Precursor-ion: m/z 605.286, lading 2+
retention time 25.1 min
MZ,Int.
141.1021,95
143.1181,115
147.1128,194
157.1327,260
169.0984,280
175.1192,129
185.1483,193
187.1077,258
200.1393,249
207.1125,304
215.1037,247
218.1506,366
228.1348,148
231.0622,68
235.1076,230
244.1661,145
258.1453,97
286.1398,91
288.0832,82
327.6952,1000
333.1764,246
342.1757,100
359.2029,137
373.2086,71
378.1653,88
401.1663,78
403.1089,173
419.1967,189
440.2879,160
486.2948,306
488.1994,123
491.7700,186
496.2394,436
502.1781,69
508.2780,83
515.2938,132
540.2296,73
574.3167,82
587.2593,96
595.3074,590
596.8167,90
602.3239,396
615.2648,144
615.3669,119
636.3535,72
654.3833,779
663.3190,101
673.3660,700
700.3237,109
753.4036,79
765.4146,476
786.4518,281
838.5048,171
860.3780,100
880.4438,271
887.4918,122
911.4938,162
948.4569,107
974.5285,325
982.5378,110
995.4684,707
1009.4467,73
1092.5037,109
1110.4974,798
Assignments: 147.1128 (y1), 218.1506 (y2), 333.1764 (y3), 496.2394 (y4), 595.3074 (y5), 765.4146 (y7), 880.4438 (y8), 995.4684 (y9), 1110.4974 (y10), 215.1037 (b2), 502.1781 (b5), 615.2648 (b6), 200.1393 (y2-18), 187.1077 (a2), 286.1398 (int DGI), 288.0832 (int DDG), 378.1653 (int VYD), 401.1663 (int DDGI), 403.1089 (int DDDG)
Best hit: VDDDGIVYDAK
Match probability: 99%
Molecular formula: C52H80N12O21
Explained intensity: 39%
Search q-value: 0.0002
Measured neutral mass: 1208.557 Da
Residues the ladder does not order: none

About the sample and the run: Organism(s): Arabidopsis thaliana. Affinity purification coupled to mass spectrometry in Arabidopsis cell suspension cultures was used to define the composition of the outer kinetochore KMN complex in plants. DSN1, CSM1 (N- and C-terminal GSrhino fusions) and KNL1 (N-terminal fusion) served as baits, each purified in triplicate. Interactors were filtered against a large control AP-MS dataset of non-related baits. Sample conditions: material: cell suspension culture; extract: GSrhino affinity purification, on-bead digest. Protease for the digest: trypsin. Data acquired on Q Exactive.